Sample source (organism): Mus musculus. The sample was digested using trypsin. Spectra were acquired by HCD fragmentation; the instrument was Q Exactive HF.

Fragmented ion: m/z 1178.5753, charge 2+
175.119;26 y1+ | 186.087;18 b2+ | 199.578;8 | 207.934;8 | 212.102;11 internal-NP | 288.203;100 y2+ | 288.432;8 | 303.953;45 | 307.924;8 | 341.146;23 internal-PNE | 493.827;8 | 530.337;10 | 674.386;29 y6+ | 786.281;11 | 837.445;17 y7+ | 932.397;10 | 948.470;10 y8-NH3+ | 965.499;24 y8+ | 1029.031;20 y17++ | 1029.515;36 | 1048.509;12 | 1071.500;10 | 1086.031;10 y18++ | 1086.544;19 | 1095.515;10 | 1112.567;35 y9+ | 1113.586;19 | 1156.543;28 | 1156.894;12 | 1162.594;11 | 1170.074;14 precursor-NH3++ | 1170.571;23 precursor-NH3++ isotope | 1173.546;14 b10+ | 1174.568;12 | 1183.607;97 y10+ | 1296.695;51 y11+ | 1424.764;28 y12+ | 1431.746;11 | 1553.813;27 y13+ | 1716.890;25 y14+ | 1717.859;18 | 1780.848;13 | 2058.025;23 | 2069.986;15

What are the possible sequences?
NANPNEYEKIAFQYGITDLR
Match probability: 90%

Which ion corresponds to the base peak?
Ion y2+ is the peak at m/z 288.203: the last 2 residues (LR), charge 1+.